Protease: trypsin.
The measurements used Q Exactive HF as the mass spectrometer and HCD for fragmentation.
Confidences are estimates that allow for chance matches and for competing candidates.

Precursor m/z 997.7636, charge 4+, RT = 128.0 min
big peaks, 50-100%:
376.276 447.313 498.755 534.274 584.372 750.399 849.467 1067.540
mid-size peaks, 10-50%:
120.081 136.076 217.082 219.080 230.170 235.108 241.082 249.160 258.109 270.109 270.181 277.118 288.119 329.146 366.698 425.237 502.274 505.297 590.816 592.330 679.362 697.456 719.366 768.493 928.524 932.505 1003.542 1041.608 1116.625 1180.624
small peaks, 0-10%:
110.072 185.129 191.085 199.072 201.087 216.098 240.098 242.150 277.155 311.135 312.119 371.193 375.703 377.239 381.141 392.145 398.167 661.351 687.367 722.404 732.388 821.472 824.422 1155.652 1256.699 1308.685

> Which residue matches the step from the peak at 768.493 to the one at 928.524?
Delta = 160.031; match: cysteine (C) with carbamidomethylation (residue mass 160.031).

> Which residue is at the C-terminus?
That is lysine (K).

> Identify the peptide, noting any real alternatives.
[TMT6plex]-FQSSAVM[Oxidation]ALQEASEAYLVGLFEDTNLC[Carbamidomethyl]AIHAK[TMT6plex]
Reliability: almost certain

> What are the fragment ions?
[(110.072, "immonium H"), (120.081, "immonium F"), (136.076, "immonium Y"), (185.129, "AL internal"), (191.085, "M[Oxidation]A-CO internal"), (199.072, "SE-H2O internal"), (201.087, "EA internal"), (216.098, "QS internal"), (217.082, "SE internal"), (219.080, "M[Oxidation]A internal"), (230.170, "whole tag"), (235.108, "AY internal"), (240.098, "QE-H2O internal"), (242.150, "LQ internal"), (249.160, "YL-CO internal"), (258.109, "QE internal"), (270.109, "EAS-H2O internal"), (270.181, "LVG internal"), (277.118, "FE internal"), (277.155, "YL internal"), (288.119, "EAS internal"), (311.135, "QEA-H2O internal"), (329.146, "QEA internal"), (371.193, "LQE internal"), (376.276, "y1"), (377.239, "b1"), (392.145, "FED internal"), (447.313, "y2"), (505.297, "b2"), (584.372, "y3"), (592.330, "b3"), (661.351, "b4-H2O"), (679.362, "b4"), (697.456, "y4"), (722.404, "a5"), (732.388, "b5-H2O"), (750.399, "b5"), (768.493, "y5"), (821.472, "a6"), (824.422, "y12^2"), (849.467, "b6"), (928.524, "y6"), (932.505, "b7-CH4SO"), (1003.542, "b8-CH4SO"), (1041.608, "y7"), (1067.540, "b8"), (1116.625, "b9-CH4SO"), (1155.652, "y8"), (1180.624, "b9"), (1256.699, "y9"), (1308.685, "b10")]

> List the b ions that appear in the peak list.
b1, b2, b3, b4, b5, b6, b8, b9 and b10.

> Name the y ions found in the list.
y1, y2, y3, y4, y5, y6, y7, y8, y9 and y12.

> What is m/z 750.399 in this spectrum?
The peak at m/z 750.399 is the ion b5, which here means the first 5 residues (FQSSA), charge 1+.